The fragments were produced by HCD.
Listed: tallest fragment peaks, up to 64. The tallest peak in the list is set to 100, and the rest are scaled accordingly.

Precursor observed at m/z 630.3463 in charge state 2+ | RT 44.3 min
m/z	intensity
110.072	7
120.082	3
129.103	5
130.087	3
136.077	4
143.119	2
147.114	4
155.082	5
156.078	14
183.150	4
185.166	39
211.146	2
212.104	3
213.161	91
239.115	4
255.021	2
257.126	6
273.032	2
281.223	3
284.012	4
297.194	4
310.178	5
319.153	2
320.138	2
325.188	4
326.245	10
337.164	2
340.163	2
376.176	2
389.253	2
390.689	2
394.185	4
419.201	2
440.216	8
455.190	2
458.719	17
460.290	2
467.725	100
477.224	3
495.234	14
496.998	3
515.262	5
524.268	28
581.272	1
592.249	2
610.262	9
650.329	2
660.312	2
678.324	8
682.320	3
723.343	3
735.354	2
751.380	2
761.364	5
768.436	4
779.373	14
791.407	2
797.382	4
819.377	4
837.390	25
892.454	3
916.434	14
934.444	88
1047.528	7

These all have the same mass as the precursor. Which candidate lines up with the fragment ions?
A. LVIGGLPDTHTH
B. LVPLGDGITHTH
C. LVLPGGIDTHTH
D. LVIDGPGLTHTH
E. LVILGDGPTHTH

C
A count of matched b and y ions gives 11 for A, 10 for B, 15 for C, 10 for D and 10 for E.

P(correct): 0.99
Explained peaks: imm H = 110.07; internal PG = 155.08; y(1) = 156.08; internal LP-CO = 183.15; a(2) = 185.17; internal LP = 211.15; internal PGG = 212.10; b(2) = 213.16; y(2)-H2O = 239.12; y(2) = 257.13; internal LPGG = 325.19; b(3) = 326.25; internal THT = 340.16; y(3)-H2O = 376.18; y(7)^2+ = 390.69; y(3) = 394.19; y(8)^2+ = 419.20; internal PGGID = 440.22; internal DTHT = 455.19; y(9)-H2O^2+ = 458.72; y(9)^2+ = 467.73; y(4)-H2O = 477.22; y(4) = 495.23; y(10)-H2O^2+ = 515.26; y(10)^2+ = 524.27; y(5)-H2O = 592.25; y(5) = 610.26; y(6) = 723.34; y(8)-H2O = 819.38; y(8) = 837.39; y(9)-H2O = 916.43; y(9) = 934.44; y(10) = 1047.53